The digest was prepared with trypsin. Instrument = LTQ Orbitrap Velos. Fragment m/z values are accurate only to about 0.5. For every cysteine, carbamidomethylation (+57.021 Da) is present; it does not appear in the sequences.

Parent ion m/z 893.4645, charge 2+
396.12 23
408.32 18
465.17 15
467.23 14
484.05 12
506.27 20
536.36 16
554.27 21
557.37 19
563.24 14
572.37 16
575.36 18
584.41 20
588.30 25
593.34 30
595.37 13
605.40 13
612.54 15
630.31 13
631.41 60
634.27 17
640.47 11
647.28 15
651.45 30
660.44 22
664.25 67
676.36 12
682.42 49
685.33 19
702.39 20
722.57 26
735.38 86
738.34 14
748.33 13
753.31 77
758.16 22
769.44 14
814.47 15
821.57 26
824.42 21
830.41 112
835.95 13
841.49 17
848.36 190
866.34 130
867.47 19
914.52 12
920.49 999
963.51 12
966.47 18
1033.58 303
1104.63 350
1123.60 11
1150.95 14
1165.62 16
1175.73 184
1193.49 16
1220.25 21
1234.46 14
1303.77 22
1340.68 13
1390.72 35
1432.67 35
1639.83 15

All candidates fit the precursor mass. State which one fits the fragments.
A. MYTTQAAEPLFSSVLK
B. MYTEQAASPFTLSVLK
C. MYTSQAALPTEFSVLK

Answer: C

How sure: 99%
Peak assignments: b3 396.12 | y11 2+ 588.30 | y5 593.34 | b6-H2O 664.25 | b6 682.42 | y6 722.57 | b7-H2O 735.38 | b7 753.31 | b8-H2O 848.36 | b8 866.34 | b8 13C 867.47 | y8 920.49 | y9 1033.58 | y10 1104.63 | y11 1175.73 | y12 1303.77 | y13 1390.72 | b15 1639.83